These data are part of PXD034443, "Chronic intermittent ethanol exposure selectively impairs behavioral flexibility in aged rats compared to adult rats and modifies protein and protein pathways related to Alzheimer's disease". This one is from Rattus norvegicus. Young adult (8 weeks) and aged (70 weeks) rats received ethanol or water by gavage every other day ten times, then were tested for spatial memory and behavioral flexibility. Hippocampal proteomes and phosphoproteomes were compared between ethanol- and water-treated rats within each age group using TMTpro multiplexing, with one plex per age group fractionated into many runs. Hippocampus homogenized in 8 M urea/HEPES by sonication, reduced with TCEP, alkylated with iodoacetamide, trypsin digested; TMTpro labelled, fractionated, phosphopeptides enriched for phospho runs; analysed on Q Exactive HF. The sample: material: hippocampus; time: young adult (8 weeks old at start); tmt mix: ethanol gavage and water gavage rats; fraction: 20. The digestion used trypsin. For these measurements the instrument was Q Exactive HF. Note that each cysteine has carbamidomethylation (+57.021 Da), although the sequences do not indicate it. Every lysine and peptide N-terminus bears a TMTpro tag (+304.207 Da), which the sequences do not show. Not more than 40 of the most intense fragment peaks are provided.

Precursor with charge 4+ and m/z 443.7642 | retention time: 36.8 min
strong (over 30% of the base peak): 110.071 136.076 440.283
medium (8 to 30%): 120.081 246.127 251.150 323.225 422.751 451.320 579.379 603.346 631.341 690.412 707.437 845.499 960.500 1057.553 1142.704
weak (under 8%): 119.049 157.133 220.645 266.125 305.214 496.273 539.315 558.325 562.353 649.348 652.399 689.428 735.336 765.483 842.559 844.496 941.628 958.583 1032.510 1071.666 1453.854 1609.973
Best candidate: YYALLHQQK
Reliability: 99%
Modified residues: only the fixed ones
Formula: C71[13C]14H132N16[15N]4O20
Calculated mass: 1771.0278 Da
Precursor error: -0.1 ppm
Share of listed intensity explained: 65%
Backbone bonds with an ion: 5 of 8
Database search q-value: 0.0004
Source protein: Sodium/calcium exchanger 2 (Slc8a2, P48768)
Protein positions: 340-348
Residues the ladder does not order: Y1-Y2, A3-L5
Ions assigned: immonium H 110.071, immonium Y 136.076, internal-LH 251.150, internal-HQ 266.125, cleaved tag 305.214, y4(2+) 422.751, a1 440.283, y1 451.320, y2-17 562.353, y2 579.379, a2 603.346, b2 631.341, y3-18 689.428, y3-17 690.412, y3 707.437, y4 844.496